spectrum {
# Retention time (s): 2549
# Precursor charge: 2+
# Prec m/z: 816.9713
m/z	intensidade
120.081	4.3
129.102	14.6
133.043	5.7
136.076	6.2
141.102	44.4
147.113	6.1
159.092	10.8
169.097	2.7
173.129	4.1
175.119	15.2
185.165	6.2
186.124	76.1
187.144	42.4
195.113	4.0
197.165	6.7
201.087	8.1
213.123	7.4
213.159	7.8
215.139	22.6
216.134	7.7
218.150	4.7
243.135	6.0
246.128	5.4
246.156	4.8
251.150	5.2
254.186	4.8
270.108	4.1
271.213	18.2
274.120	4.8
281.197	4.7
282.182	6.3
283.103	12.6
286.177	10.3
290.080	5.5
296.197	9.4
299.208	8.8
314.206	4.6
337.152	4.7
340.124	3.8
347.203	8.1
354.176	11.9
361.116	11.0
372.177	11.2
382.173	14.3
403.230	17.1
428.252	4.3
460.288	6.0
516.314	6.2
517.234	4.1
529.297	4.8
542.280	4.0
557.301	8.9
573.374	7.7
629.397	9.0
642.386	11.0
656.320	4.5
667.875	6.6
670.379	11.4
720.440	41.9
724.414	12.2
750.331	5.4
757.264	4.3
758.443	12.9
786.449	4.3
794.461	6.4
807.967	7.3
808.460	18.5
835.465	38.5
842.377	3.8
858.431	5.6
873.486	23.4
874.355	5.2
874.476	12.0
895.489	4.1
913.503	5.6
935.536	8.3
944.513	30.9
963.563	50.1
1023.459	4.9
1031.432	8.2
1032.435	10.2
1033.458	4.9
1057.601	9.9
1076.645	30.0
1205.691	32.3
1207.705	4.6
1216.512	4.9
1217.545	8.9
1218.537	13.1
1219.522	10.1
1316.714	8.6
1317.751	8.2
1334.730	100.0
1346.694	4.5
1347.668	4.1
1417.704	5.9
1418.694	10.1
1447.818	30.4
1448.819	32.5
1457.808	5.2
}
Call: (cam)-KIEEIKDFLLTAR
Assignment confidence: toss-up
Not ruled out: K(cam)IEEIKDFLLTAR - long shot
These differ only in where the modification sits.
From protein: Large ribosomal subunit protein eL38 (RPL38, P63173)
Species: Homo sapiens
Measured neutral mass: 1631.928 Da
Fragment matches for the leading candidate: immonium F 120.081 | y1 175.119 | b1 186.124 | LT-CO internal 187.144 | LT internal 215.139 | IE internal 243.135 | y2 246.156 | a2 271.213 | b2-H2O 281.197 | b2-NH3 282.182 | LTA internal 286.177 | b2 299.208 | y3 347.203 | IEE internal 372.177 | b3 428.252 | y4 460.288 | a4 529.297 | b4 557.301 | y5 573.374 | a5 642.386 | y11++ 667.875 | b5 670.379 | y6 720.440 | y12++ 724.414 | p-H2O++ 807.967 | p-NH3++ 808.460 | y7 835.465 | b7-H2O 895.489 | b7 913.503 | y8 963.563 | y9 1076.645 | y10 1205.691 | y11-H2O 1316.714 | y11 1334.730 | y12 1447.818 | y12 iso1 1448.819

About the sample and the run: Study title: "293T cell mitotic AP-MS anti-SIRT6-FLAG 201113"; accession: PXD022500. Material from Homo sapiens was analysed. Experimental condition: strain: HEK293T; material: cells; treatment: paclitaxel (mitotic arrest); time: mitosis; medium: DMEM with 10% fetal bovine serum; extract: anti-FLAG immunoprecipitation, in-gel digest. Protease used: trypsin. The measurements used Q Exactive HF as the mass spectrometer and HCD for fragmentation.